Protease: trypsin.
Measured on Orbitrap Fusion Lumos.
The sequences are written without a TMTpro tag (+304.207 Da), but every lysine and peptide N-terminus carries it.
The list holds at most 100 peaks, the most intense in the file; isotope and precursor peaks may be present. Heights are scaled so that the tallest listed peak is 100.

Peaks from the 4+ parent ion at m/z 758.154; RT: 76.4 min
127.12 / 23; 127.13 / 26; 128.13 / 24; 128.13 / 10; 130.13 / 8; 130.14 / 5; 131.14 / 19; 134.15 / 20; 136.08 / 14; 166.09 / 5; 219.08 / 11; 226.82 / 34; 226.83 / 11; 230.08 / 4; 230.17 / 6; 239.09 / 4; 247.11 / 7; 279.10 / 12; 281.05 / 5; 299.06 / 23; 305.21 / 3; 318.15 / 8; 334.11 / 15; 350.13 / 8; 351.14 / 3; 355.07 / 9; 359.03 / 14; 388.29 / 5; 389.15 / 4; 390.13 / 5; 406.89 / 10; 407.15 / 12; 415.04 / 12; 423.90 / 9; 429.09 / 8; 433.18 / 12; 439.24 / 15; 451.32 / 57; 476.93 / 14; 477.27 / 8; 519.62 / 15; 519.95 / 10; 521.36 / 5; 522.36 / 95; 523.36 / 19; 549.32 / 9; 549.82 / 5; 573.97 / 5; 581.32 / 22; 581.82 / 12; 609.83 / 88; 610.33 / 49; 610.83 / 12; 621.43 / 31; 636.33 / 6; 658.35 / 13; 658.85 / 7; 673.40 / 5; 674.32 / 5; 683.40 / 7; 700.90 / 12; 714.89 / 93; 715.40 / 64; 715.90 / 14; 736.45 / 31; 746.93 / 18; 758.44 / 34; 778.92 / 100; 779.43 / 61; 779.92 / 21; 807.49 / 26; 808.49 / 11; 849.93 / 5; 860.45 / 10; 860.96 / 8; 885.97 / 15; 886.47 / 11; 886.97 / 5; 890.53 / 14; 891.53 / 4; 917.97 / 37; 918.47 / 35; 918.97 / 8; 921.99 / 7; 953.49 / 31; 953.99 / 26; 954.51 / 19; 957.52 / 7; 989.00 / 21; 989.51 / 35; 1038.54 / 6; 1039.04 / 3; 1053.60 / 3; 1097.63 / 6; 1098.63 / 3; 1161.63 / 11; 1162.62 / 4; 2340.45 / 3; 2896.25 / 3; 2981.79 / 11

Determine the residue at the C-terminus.
Lysine [K].

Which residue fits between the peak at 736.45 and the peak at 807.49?
The gap amounts to 71.04; the matching residue is alanine (A) at residue mass 71.04.

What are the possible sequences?
RPDLM[Oxidation]IDGPLQYDAAVM[Oxidation]ADVAK
Est. probability: 99%

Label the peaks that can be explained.
reporter = 127.12, reporter = 127.13, reporter = 128.13, reporter = 128.13, reporter = 130.13, reporter = 130.14, reporter = 131.14, reporter = 134.15, immonium Y = 136.08, internal M[Oxidation]A = 219.08, internal VM[Oxidation] = 247.11, internal YD = 279.10, cleaved tag = 305.21, internal AVM[Oxidation] = 318.15, internal M[Oxidation]AD = 334.11, internal YDA = 350.13, internal YDA isotope = 351.14, internal QYD = 407.15, internal M[Oxidation]IDG = 433.18, y_1 = 451.32, y_2 = 522.36, y_2 isotope = 523.36, b_7^2+ = 581.32, b_7^2+ isotope = 581.82, b_8^2+ = 609.83, b_8^2+ isotope = 610.33, b_8^2+ 2nd isotope = 610.83, y_3 = 621.43, b_9^2+ = 658.35, b_9^2+ isotope = 658.85, b_3 = 673.40, b_10^2+ = 714.89, b_10^2+ isotope = 715.40, b_10^2+ 2nd isotope = 715.90, y_4 = 736.45, b_11^2+ = 778.92, b_11^2+ isotope = 779.43, b_11^2+ 2nd isotope = 779.92, y_5 = 807.49, y_5 isotope = 808.49, b_12^2+ = 860.45, b_12^2+ isotope = 860.96, y_6-64 = 890.53, y_6-64 isotope = 891.53, b_13^2+ = 917.97, b_13^2+ isotope = 918.47, b_13^2+ 2nd isotope = 918.97, b_14^2+ = 953.49, b_14^2+ isotope = 953.99, b_15^2+ = 989.00, b_15^2+ isotope = 989.51, b_16^2+ = 1038.54, b_16^2+ isotope = 1039.04, y_7 = 1053.60, b_7-64 = 1097.63, b_7-64 isotope = 1098.63, b_7 = 1161.63, b_7 isotope = 1162.62

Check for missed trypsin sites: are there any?
None were missed.